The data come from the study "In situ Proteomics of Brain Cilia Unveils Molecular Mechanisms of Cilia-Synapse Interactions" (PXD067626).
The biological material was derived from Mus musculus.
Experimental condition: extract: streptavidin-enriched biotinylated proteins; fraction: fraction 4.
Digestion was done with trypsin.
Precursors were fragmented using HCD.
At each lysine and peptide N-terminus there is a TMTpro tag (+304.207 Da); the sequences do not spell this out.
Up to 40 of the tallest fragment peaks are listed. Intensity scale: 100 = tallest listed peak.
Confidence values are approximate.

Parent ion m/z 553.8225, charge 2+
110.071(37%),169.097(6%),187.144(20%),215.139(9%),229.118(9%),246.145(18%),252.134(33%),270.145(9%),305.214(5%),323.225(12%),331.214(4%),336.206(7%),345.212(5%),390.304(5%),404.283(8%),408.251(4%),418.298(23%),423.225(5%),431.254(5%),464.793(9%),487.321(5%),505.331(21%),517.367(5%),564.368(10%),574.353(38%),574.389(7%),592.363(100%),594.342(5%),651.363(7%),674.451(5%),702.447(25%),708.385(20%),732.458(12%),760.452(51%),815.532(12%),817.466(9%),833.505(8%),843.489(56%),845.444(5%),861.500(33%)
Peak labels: {"169.097": "internal-PA", "187.144": "internal-TL-CO", "215.139": "internal-TL", "229.118": "y2-NH3", "246.145": "y2", "252.134": "internal-PAT-H2O", "270.145": "internal-PAT", "305.214": "intact tag", "390.304": "a1", "418.298": "b1", "487.321": "b2-H2O", "505.331": "b2", "564.368": "a3", "574.353": "b3-H2O", "592.363": "b3", "732.458": "a5", "760.452": "b5", "833.505": "a6", "843.489": "b6-H2O", "861.500": "b6"}
Leading candidate: LSSPATLN
Certainty: 0.98
Modifications: only the fixed ones
Backbone bonds with an ion: 5 of 7
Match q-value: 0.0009
Species: Sus scrofa